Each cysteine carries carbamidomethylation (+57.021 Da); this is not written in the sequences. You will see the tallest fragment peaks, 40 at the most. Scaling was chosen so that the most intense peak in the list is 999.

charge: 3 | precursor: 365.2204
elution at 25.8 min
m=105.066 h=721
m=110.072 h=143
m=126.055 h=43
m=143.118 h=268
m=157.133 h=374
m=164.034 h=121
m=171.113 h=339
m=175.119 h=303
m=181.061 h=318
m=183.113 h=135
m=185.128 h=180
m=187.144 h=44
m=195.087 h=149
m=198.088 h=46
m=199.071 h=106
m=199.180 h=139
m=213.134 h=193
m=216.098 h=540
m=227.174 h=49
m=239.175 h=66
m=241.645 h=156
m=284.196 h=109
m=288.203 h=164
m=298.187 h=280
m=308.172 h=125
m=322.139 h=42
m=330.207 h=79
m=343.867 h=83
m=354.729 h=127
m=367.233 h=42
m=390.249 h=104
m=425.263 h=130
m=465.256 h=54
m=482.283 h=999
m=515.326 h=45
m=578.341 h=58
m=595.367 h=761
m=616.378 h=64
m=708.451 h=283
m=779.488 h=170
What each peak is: 175.119 = y1; 288.203 = y2; 425.263 = y3; 213.134 = y3++; 482.283 = y4; 241.645 = y4++; 595.367 = y5; 298.187 = y5++; 708.451 = y6; 354.729 = y6++; 779.488 = y7; 390.249 = y7++; 216.098 = b2; 465.256 = y4-NH3; 578.341 = y5-NH3; 198.088 = b2-H2O; 199.071 = b2-NH3; 143.118 = int(VA-CO); 157.133 = int(AL-CO); 171.113 = int(VA); 185.128 = int(AL); 195.087 = int(GH); 199.180 = int(LL-CO); 227.174 = int(LL); 284.196 = int(VAL); 308.172 = int(LGH); 110.072 = immonium H
First choice: SQVALLGHIR (confidence 0.99)
Modifications: none
Theoretical neutral mass: 1092.6404 Da
Intensity explained: 78%
Backbone bonds with an ion: 8 of 9
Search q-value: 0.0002
Source protein: Galectin-3-binding protein (LG3BP, B5X3W8)
Protein positions: 368-377
Species: Salmo salar
Neutral mass: 1092.639 Da
Order not shown by the fragments: S1-Q2

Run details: Sample source (organism): Salmo salar. Experimental condition: material: blood serum. Proteolysis: trypsin. Run on Q Exactive, fragmented with HCD.